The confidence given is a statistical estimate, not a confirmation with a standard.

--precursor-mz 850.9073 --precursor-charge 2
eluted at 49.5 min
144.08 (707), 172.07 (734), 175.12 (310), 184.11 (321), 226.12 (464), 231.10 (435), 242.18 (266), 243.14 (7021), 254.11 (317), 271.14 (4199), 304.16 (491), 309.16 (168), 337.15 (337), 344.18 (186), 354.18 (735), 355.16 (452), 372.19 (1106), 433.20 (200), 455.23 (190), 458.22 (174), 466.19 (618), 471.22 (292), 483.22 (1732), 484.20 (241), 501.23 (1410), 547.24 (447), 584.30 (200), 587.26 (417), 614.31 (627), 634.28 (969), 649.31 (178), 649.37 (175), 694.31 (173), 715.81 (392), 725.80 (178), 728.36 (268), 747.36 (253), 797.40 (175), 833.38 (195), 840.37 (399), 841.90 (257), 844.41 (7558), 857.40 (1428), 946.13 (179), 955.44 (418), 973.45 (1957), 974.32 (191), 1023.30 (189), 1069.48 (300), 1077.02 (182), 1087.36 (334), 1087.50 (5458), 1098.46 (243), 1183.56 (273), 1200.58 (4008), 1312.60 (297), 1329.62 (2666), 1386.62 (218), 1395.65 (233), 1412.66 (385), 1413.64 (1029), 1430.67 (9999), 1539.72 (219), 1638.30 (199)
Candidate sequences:
1) (cam)-NVTELNEPLSNEER (prob. 80%)
2) other (prob. 20%)
Matched peaks: 1430.67 [y12+]; 844.41 [y7+]; 243.14 [a2+]; 1087.50 [y9+]; 271.14 [b2+]; 1200.58 [y10+]; 1329.62 [y11+]; 973.45 [y8+]; 483.22 [b4-H2O+]; 857.40 [b7+]; 501.23 [b4+]; 372.19 [b3+]; 1413.64 [y12-NH3+]; 634.28 [y5+]; 354.18 [b3-H2O+]; 172.07 [b1+]; 144.08 [a1+]; 614.31 [b5+]; 304.16 [y2+]; 355.16 [b3-NH3+]; 547.24 [y4+]; 231.10 [internal TE]; 955.44 [y8-H2O+]; 840.37 [b7-NH3+]; 1412.66 [y12-H2O+]; 254.11 [b2-NH3+]; 175.12 [y1+]; 1069.48 [y9-H2O+]; 1312.60 [y11-NH3+]; 1183.56 [y10-NH3+]; 728.36 [b6+]; 841.90 [precursor-H2O++]; 747.36 [y6+]; 484.20 [b4-NH3+]; 433.20 [y3+]; 344.18 [internal TEL]; 458.22 [internal TELN]

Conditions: Sample origin: Homo sapiens. Digested with trypsin. How were the spectra acquired? On Orbitrap Fusion Lumos, using HCD.